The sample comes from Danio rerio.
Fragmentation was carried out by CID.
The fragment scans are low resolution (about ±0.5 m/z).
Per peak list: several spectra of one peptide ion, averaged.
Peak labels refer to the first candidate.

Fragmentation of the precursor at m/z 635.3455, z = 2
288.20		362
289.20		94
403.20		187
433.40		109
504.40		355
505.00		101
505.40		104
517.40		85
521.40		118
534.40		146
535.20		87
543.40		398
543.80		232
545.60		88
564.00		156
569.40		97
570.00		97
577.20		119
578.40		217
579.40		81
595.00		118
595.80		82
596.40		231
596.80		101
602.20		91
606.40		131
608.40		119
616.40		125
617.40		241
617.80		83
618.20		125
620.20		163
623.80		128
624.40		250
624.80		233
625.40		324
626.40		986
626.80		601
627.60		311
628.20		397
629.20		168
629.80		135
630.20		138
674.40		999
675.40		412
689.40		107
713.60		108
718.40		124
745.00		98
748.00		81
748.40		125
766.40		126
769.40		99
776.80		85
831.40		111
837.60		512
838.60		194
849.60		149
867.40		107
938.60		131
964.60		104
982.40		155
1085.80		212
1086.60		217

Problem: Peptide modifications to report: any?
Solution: No reportable modification.

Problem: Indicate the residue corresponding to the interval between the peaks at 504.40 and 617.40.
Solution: Gap of 113.00 observed, consistent with residue mass 113.08 for leucine or isoleucine (L/I).

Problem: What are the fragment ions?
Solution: y2 +LR 288.20, y3 +D 403.20, y4 +T 504.40, y5 +I 617.40, y6 +G 674.40, y7 +Y 837.60, y8 +T 938.60, y9^2 +F 543.40, b4 433.40, b5 +Y 596.40, b7 +GI 766.40, b8 +T 867.40, b9 +D 982.40, b5-H2O 578.40, b7-H2O 748.40, b9-H2O 964.60, precursor-H2O^2 626.40, b5-H2O 13C 579.40, y6 13C 675.40, y7 13C 838.60

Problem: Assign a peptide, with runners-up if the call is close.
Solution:
#1 IAFTYGITDLR - 0.99

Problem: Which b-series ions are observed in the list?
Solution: b4, b5, b7, b8 and b9.

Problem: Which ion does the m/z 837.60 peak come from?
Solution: The peak at m/z 837.60 belongs to y7, i.e. the last 7 residues (YGITDLR), charge 1+.

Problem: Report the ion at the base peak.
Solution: m/z 674.40 is due to y6, that is, the last 6 residues (GITDLR), charge 1+.

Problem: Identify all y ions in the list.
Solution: y2, y3, y4, y5, y6, y7, y8 and y9.